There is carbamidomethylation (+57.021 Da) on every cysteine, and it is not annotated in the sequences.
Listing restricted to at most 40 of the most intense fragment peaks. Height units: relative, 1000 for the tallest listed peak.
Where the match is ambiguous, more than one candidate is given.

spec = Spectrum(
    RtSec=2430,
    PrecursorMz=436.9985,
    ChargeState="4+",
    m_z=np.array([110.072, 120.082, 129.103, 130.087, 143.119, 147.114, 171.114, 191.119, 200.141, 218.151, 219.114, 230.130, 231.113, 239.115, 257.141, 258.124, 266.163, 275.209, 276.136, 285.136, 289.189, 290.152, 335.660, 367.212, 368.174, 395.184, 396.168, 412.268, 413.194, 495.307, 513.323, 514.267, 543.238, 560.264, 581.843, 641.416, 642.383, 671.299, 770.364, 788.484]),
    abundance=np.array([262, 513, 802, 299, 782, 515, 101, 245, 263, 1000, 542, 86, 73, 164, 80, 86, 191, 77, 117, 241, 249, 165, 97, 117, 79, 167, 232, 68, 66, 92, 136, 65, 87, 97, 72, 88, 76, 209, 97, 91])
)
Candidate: GLQFHFQVFKTHKK
Estimated confidence: 0.99
Modifications: none
Elemental formula: C84H125N23O18
Protein match: Histone-lysine N-methyltransferase SETMAR (SETMAR, Q53H47)
Location: 136-149
What each peak is: imm(H) 110.072, imm(F) 120.082, y1-H2O 129.103, y1-NH3 130.087, a2 143.119, y1 147.114, b2 171.114, y2 275.209, internal KTH 367.212, y3 412.268, internal QFH 413.194, y4-H2O 495.307, y4 513.323, internal QFHF 560.264, y9 2+ 581.843, y5 641.416, y6 788.484

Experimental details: organism=Homo sapiens. The sample was digested using trypsin. These are HCD spectra.